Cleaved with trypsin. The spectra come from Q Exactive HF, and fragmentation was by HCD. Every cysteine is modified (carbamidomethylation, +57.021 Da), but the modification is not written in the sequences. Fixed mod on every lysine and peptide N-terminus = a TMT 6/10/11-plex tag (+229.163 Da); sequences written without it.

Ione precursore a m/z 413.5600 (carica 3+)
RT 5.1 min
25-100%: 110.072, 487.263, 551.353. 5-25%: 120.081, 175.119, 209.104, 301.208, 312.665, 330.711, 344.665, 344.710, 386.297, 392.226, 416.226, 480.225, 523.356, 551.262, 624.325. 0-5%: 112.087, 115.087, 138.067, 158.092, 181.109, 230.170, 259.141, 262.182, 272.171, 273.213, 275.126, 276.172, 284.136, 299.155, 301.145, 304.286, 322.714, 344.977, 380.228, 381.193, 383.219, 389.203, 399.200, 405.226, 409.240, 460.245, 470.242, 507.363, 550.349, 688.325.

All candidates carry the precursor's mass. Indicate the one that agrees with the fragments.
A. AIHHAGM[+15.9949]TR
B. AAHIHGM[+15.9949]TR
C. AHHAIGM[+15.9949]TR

A, that is, AIHHAGM[+15.9949]TR.

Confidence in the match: high
Matched peaks: Imm-H = 110.07 | Imm-R-NH3 = 112.09 | y1-NH3 = 158.09 | y1 = 175.12 | internal HA-CO = 181.11 | internal HA = 209.10 | intact tag = 230.17 | y2-NH3 = 259.14 | a1 = 273.21 | internal HH = 275.13 | b1 = 301.21 | y6-CH4SO 2+ = 312.67 | y6 2+ = 344.67 | b4 2+ = 344.71 | b5 2+ = 380.23 | a2 = 386.30 | parent-CH4SO 3+ = 392.23 | y4-CH4SO = 416.23 | y4 = 480.23 | y5-CH4SO = 487.26 | a3 = 523.36 | y5 = 551.26 | b3 = 551.35 | y6-CH4SO = 624.33 | y6 = 688.33